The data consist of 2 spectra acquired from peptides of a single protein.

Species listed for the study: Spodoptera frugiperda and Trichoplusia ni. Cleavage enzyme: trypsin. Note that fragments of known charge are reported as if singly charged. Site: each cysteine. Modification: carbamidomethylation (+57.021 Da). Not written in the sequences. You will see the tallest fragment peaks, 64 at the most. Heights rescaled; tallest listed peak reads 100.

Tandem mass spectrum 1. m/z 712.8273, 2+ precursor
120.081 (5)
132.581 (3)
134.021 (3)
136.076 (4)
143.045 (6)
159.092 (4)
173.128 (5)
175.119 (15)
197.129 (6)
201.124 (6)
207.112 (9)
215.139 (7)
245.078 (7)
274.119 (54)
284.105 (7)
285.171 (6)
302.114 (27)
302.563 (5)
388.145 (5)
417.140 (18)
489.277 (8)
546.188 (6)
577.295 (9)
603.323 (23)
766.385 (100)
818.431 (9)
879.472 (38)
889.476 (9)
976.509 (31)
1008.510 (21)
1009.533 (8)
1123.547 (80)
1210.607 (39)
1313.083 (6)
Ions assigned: y1 at 175.119, y5 at 489.277, y6 at 603.323, y7 at 766.385, y8 at 879.472, y9 at 1008.510, y10 at 1123.547, b2 at 302.114, b3 at 417.140, b4 at 546.188, b2-H2O at 284.105, a2 at 274.119, int DE at 245.078, immonium Y at 136.076, immonium W at 159.092
Putative peptide: DWDEIYNSAGVR (secure, 99%)

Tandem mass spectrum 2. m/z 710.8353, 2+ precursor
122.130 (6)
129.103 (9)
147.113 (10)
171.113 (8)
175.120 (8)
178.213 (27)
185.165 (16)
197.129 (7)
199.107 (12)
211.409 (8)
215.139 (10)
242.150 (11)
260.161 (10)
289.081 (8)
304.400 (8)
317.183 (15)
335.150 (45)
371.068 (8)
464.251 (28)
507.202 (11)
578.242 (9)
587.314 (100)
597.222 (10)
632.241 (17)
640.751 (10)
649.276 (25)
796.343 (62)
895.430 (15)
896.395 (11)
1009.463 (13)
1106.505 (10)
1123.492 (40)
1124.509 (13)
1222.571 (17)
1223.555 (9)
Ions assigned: y1 at 175.120, y2 at 335.150, y4 at 507.202, y5 at 578.242, y6 at 649.276, y7 at 796.343, y9 at 1009.463, y10 at 1123.492, y11 at 1222.571, b2 at 199.107, y6-NH3 at 632.241, a2 at 171.113, int PV at 197.129
Putative peptide: TPVNNVFAAGDCR (secure, 99%)

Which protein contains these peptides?
glutamate synthase (NADH) (LOC113502498, A0A7E5WIC2, Trichoplusia ni).